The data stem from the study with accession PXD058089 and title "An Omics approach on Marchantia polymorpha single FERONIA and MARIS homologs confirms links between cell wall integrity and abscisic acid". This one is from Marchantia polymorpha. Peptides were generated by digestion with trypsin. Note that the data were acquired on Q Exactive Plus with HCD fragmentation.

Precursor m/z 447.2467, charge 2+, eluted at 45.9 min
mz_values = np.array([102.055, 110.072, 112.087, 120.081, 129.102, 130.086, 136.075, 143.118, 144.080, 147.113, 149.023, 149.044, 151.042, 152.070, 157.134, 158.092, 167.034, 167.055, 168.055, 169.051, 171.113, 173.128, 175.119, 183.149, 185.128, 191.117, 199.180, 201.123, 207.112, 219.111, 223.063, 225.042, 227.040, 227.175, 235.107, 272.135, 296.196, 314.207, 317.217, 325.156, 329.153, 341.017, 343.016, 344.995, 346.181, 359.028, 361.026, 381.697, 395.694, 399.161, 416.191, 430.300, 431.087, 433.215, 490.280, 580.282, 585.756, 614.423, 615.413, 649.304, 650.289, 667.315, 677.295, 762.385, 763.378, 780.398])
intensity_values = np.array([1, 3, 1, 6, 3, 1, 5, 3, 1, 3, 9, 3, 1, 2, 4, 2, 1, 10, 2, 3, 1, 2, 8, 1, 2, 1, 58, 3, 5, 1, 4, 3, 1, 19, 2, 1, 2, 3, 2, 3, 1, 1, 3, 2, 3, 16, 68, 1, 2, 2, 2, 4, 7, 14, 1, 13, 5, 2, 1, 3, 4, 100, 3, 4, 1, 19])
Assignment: ILSFSGNR (99%)
Modified residues: none
Theoretical neutral mass: 892.4767 Da
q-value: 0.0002
Protein match: Uncharacterized protein (AXG93_1864s1120, A0A176WR33)
Organism: Marchantia polymorpha
Precursor neutral mass: 892.479 Da
Labelled peaks: 112.087 is imm. R-17 | 120.081 is imm. F | 158.092 is y1-17 | 173.128 is internal LS-28 | 175.119 is y1 | 199.180 is a2 | 201.123 is internal LS | 207.112 is internal SF-28 | 227.175 is b2 | 235.107 is internal SF | 272.135 is y2-17 | 296.196 is b3-18 | 314.207 is b3 | 325.156 is y6-18^2 | 329.153 is y3-17 | 346.181 is y3 | 381.697 is y7-18^2 | 416.191 is y4-17 | 433.215 is y4 | 580.282 is y5 | 649.304 is y6-18 | 650.289 is y6-17 | 667.315 is y6 | 762.385 is y7-18 | 763.378 is y7-17 | 780.398 is y7